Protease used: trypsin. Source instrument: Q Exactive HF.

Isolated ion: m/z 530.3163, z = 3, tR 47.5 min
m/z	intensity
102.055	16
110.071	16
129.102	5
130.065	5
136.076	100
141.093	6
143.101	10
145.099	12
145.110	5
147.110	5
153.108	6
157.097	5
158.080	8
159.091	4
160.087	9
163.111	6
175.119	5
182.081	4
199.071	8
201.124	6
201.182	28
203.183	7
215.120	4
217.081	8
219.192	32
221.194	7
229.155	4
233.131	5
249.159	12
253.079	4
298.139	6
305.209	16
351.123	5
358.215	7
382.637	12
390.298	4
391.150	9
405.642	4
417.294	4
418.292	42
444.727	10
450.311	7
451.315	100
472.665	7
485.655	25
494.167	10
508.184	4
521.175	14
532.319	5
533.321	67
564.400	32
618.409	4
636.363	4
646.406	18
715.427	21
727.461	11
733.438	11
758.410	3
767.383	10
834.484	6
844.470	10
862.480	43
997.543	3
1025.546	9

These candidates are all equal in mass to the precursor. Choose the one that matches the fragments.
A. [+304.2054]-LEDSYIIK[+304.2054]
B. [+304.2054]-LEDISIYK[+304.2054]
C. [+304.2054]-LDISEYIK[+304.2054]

C; [+304.2054]-LDISEYIK[+304.2054].

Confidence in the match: near certain
Peak annotations: 451.315 [y1 +K[+304.2054]]; 564.400 [y2 +I]; 727.461 [y3 +Y]; 418.292 [b1 +[+304.2054]-L]; 533.321 [b2 +D]; 646.406 [b3 +I]; 733.438 [b4 +S]; 862.480 [b5 +E]; 1025.546 [b6 +Y]; 715.427 [b4-H2O]; 844.470 [b5-H2O]; 390.298 [a1]; 618.409 [a3]; 834.484 [a5]; 997.543 [a6]; 199.071 [int. SE-H2O]; 201.124 [int. IS]; 217.081 [int. SE]; 102.055 [immonium E]; 136.076 [immonium Y]